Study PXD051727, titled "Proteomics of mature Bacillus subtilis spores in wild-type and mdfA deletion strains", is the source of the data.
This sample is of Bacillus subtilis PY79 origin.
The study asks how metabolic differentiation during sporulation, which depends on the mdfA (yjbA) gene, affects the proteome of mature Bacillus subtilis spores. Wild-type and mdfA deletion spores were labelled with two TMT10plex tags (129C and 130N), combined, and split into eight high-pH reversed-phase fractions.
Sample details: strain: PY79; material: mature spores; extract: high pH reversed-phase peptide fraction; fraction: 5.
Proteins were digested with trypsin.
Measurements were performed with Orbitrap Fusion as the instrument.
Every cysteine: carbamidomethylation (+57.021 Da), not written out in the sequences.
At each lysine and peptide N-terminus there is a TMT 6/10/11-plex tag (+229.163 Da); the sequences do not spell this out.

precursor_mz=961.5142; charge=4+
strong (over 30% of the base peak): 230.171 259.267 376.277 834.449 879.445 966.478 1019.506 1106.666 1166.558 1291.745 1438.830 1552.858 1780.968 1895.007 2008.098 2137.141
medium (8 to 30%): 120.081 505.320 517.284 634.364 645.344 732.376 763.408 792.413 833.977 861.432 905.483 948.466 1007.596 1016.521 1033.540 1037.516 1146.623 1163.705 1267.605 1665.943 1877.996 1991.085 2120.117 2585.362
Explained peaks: 376.277 = y1 +K, 505.320 = y2 +E, 634.364 = y3 +E, 763.408 = y4 +E, 834.449 = y5 +A, 905.483 = y6 +A, 1033.540 = y7 +Q, 1146.623 = y8 +L, 1007.596 = b5, 1106.666 = b6 +V, 1291.745 = b8 +GQ, 1552.858 = b10 +FN, 1665.943 = b11 +L, 1780.968 = b12 +N[Deamidated], 1895.007 = b13 +N, 2008.098 = b14 +L, 2137.141 = b15 +E, 1016.521 = y7-NH3, 1877.996 = b13-NH3, 1991.085 = b14-NH3, 2120.117 = b15-NH3, 120.081 = immonium F, 230.171 = cleaved tag
Possible identities:
* EKGYAVGQFNLN[Deamidated]NLEFTQAILQAAEEEK (0.55)
* EKGYAVGQFNLNN[Deamidated]LEFTQAILQAAEEEK (0.35)
Localization is not certain.
Protein: Probable fructose-bisphosphate aldolase (fbaA, P13243)
Neutral mass: 3842.028 Da